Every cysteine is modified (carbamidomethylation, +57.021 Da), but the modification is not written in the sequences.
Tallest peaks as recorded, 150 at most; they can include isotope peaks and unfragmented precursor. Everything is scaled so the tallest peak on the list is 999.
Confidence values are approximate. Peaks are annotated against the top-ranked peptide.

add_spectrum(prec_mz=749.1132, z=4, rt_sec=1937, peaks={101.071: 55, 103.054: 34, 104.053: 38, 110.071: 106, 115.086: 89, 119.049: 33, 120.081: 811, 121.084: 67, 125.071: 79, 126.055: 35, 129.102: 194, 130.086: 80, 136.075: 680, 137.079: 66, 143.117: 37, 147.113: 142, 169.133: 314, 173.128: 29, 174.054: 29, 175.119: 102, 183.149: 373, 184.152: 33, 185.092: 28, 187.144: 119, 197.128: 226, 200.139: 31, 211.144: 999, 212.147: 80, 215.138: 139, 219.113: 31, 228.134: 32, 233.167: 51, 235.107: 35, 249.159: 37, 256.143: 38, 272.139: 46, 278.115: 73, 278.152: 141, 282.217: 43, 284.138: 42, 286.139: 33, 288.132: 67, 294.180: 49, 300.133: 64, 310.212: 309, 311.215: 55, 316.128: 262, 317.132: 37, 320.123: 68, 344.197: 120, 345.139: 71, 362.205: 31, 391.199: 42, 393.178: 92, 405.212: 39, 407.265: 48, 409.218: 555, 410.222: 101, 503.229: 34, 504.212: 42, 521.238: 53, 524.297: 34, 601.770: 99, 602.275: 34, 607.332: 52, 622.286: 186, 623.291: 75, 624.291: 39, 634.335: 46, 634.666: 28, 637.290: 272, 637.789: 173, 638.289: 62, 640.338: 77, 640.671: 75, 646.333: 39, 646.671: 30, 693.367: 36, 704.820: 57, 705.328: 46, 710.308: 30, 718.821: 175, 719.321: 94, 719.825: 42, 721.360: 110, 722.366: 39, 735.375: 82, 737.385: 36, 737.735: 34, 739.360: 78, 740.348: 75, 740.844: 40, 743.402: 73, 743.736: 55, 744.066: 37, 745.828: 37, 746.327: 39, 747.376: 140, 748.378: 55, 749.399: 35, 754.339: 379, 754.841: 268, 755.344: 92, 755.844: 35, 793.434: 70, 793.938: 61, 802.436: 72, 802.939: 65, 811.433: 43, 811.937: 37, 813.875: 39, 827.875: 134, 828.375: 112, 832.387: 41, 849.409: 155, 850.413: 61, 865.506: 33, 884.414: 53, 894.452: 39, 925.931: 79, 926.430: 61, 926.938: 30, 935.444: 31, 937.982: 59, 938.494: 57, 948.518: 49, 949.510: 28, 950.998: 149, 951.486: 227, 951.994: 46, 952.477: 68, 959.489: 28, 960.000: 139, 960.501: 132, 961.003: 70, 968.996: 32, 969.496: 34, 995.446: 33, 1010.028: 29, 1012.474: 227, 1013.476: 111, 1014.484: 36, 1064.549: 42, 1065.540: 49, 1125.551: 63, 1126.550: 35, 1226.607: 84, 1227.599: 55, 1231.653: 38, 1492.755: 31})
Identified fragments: 101.071 = immonium Q, 104.053 = immonium M, 110.071 = immonium H, 120.081 = immonium F, 121.084 = immonium F 13C, 129.102 = y1-H2O, 130.086 = y1-NH3, 136.075 = immonium Y, 137.079 = immonium Y 13C, 147.113 = y1, 278.115 = GYG internal, 278.152 = y2, 344.197 = FLT-H2O internal, 345.139 = TQD internal, 362.205 = FLT internal, 391.199 = LYN internal, 393.178 = y3, 503.229 = b15+++, 504.212 = y4-NH3, 521.238 = y4, 601.770 = b12++, 602.275 = b12++ 13C, 622.286 = y5, 623.291 = y5 13C, 624.291 = y5 13C2, 637.290 = b13++, 637.789 = b13++ 13C, 638.289 = b13++ 13C2, 710.308 = b14-NH3++, 718.821 = b14++, 719.321 = b14++ 13C, 719.825 = b14++ 13C2, 735.375 = y6, 745.828 = b15-NH3++, 746.327 = b15-NH3++ 13C, 754.339 = b15++, 754.841 = b15++ 13C, 755.344 = b15++ 13C2, 755.844 = b15++ 13C3, 827.875 = b16++, 828.375 = b16++ 13C, 832.387 = y7-NH3, 849.409 = y7, 850.413 = y7 13C, 884.414 = b17++, 925.931 = b18-H2O++, 926.430 = b18-H2O++ 13C, 926.938 = b18-H2O++ 13C2, 995.446 = y8-NH3, 1012.474 = y8, 1013.476 = y8 13C, 1014.484 = y8 13C2, 1125.551 = y9, 1126.550 = y9 13C, 1226.607 = y10, 1227.599 = y10 13C
Interpretation: KGYGLCHGSAGNAYAFLTLYNLTQDMK
ID confidence: 99%
Close rivals: -
Modifications: only the fixed ones
Species: Homo sapiens
Observed mass: 2992.424 Da
Order not shown by the fragments: K1-N12

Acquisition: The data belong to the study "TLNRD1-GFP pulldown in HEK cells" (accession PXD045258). Species: Homo sapiens. Sample conditions: strain: HEK293T; material: cell lysate; genotype: transient expression of GFP; treatment: GFP bait (control); medium: DMEM with 10% fetal bovine serum; extract: GFP-Trap pulldown. Enzyme: trypsin. Instrument = Orbitrap Fusion Lumos; fragmentation = HCD.